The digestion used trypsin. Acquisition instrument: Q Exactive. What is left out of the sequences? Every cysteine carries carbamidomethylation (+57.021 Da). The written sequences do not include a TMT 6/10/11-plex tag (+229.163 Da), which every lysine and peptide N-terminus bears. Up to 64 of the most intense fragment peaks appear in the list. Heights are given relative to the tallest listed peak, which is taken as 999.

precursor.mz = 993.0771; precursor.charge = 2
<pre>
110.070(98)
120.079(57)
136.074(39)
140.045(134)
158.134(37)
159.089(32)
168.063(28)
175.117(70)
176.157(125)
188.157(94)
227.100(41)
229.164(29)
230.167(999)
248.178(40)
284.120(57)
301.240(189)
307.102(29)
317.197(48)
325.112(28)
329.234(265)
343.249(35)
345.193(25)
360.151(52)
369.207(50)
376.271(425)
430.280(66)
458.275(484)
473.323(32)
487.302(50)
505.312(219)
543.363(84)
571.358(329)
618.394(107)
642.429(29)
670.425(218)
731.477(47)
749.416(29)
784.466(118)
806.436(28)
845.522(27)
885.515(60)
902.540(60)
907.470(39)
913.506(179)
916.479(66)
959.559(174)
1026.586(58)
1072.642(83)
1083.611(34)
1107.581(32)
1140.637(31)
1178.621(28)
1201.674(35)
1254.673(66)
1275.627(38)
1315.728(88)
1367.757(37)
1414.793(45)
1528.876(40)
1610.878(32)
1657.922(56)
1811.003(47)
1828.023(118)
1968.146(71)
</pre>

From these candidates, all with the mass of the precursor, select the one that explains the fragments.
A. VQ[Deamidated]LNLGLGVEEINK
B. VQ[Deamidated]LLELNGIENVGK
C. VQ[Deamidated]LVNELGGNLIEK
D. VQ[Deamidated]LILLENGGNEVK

Answer C: VQ[Deamidated]LVNELGGNLIEK. Matching the b and y ions to the spectrum gives 5 for A, 5 for B, 21 for C and 5 for D.

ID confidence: 99%
Ion assignments:
376.271 → y(1)
505.312 → y(2)
618.394 → y(3)
731.477 → y(4)
845.522 → y(5)
902.540 → y(6)
959.559 → y(7)
1072.642 → y(8)
1201.674 → y(9)
1315.728 → y(10)
1414.793 → y(11)
329.234 → b(1)
458.275 → b(2)
571.358 → b(3)
670.425 → b(4)
784.466 → b(5)
913.506 → b(6)
1026.586 → b(7)
1083.611 → b(8)
1140.637 → b(9)
1254.673 → b(10)
1367.757 → b(11)
487.302 → y(2)-H2O
885.515 → y(6)-NH3
301.240 → a(1)
430.280 → a(2)
543.363 → a(3)
642.429 → a(4)
230.167 → whole tag